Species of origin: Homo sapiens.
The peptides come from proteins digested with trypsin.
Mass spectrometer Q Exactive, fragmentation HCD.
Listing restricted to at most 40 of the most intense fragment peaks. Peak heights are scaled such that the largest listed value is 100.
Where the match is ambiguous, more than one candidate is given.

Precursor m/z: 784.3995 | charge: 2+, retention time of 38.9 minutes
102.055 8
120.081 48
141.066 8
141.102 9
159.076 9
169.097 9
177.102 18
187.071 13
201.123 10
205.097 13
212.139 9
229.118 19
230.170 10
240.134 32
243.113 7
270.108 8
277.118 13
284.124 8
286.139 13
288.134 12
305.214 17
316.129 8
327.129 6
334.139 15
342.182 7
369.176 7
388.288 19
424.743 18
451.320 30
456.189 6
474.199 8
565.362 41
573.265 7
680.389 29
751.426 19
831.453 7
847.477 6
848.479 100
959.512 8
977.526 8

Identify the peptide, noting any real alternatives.
1) GTVEGFEPADNK[TMTpro] (prob. 99%)

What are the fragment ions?
451.320 → y_1+
565.362 → y_2+
680.389 → y_3+
751.426 → y_4+
848.479 → y_5+
977.526 → y_6+
159.076 → b_2+
831.453 → y_5-NH3+
959.512 → y_6-H2O+
141.066 → b_2-H2O+
240.134 → b_3-H2O+
369.176 → b_4-H2O+
573.265 → b_6-H2O+
141.102 → internal PA-CO
169.097 → internal PA
177.102 → internal GF-CO
187.071 → internal EG
201.123 → internal TV
205.097 → internal GF
229.118 → internal VE
277.118 → internal FE
284.124 → internal PAD
286.139 → internal VEG
316.129 → internal EGF-H2O
334.139 → internal EGF
102.055 → E immonium
120.081 → F immonium
305.214 → tag ion

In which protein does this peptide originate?
Signal recognition particle 14 kDa protein (SRP14, P37108), residues 44 to 55.

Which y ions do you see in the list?
y1, y2, y3, y4, y5 and y6.

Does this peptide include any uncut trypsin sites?
Zero missed sites.

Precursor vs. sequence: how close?
The mass error is -0.4 ppm, as the calculated m/z is 784.3998.